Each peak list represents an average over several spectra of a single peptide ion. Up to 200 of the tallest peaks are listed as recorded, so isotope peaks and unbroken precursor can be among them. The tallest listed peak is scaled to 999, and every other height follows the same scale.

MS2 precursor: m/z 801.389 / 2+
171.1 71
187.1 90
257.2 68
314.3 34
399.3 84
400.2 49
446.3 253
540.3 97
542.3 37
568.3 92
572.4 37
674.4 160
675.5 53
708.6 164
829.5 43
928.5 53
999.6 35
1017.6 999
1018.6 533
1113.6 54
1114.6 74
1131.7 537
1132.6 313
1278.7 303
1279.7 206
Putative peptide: ADHFNPFVLDDGVR [99%]
PTMs: none; Molecular formula: C72H104N20O22; Calculated monoisotopic mass: 1600.7634 Da; Intensity explained: 92%; Bond coverage: 7 of 13
Labelled peaks: y4 = 446.3, y6 = 674.4, y9 = 1017.6, y10 = 1131.7, y11 = 1278.7, y12++ = 708.6, b2 = 187.1, b7 = 829.5, b8 = 928.5, y2-NH3 = 257.2, y3-NH3 = 314.3, y9-H2O = 999.6, y10-H2O = 1113.6, y10-NH3 = 1114.6, b5-NH3 = 568.3, y6 13C = 675.5, y9 13C = 1018.6, y10 13C = 1132.6, y11 13C = 1279.7

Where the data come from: The sample under study is from Zea mays. Fragmentation was done with HCD. Fragments were measured at unit resolution, so match them within 0.5 m/z.